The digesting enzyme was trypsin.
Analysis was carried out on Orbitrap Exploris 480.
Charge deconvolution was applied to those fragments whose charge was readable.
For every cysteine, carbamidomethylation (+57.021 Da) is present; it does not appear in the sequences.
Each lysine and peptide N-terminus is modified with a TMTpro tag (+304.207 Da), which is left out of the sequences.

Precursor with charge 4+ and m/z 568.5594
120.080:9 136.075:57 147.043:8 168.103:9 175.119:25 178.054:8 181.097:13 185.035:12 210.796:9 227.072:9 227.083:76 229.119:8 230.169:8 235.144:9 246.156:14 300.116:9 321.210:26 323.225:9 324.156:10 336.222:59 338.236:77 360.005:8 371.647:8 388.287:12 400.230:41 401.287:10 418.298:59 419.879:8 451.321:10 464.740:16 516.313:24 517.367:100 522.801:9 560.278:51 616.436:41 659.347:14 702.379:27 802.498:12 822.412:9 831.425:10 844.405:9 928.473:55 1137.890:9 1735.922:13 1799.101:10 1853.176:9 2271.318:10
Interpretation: IVVEGANGPTTPEADDILR
Chance of being right: 0.99
Runners-up: -
Calculated mass: 2270.2079 Da
Identified fragments: 175.119 y1+; 401.287 y3+; 516.313 y4+; 702.379 y6+; 831.425 y7+; 928.473 y8+; 464.740 y8++; 418.298 b1+; 517.367 b2+; 616.436 b3+; 802.498 b5+